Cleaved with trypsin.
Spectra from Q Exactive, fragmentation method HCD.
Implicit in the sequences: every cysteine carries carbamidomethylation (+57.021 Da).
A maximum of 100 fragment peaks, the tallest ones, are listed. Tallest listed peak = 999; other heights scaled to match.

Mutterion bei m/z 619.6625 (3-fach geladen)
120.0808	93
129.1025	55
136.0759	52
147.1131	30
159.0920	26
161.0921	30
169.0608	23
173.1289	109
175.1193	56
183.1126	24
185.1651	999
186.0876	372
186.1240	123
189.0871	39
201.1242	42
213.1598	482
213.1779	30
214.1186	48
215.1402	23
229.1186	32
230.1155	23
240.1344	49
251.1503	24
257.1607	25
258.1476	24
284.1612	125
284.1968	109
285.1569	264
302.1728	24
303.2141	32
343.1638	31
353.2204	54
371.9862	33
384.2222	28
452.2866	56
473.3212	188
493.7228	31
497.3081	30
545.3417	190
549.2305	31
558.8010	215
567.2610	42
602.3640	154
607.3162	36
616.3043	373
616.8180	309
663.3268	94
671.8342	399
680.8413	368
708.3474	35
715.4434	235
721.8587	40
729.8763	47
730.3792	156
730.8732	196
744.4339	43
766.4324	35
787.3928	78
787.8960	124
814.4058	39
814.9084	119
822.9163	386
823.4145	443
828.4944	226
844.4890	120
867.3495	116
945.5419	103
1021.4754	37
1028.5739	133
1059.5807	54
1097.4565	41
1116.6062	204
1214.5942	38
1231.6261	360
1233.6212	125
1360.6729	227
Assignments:
129.1025 y1-H2O
147.1131 y1
185.1651 a2
186.0876 int(AN)
186.1240 int(NV-CO)
201.1242 int(VE-CO)
213.1598 b2
214.1186 int(NV)
229.1186 int(VE)
284.1968 b3
285.1569 int(VAN)
303.2141 y2
343.1638 int(NVE)
384.2222 int(VANV)
473.3212 y4
497.3081 b5
558.8010 y10²⁺
602.3640 y5
607.3162 y11-H2O²⁺
671.8342 y12-H2O²⁺
680.8413 y12²⁺
715.4434 y6
721.8587 y13-NH3²⁺
730.3792 y13²⁺
787.3928 y14²⁺
787.8960 y14²⁺ M+1
814.4058 y15-NH3²⁺
822.9163 y15²⁺
823.4145 y15²⁺ M+1
844.4890 y7
945.5419 y8
1059.5807 y9
1116.6062 y10
1214.5942 y11-NH3
1231.6261 y11
1360.6729 y12
Peptide candidates:
  LVANVEN(deam)GNTELEGLRK (prob. 99%)
Precursor mass error: +0.9 ppm | Backbone bonds with an ion: 14 of 16 | Residues the ladder does not order: L1-V2, G14-L15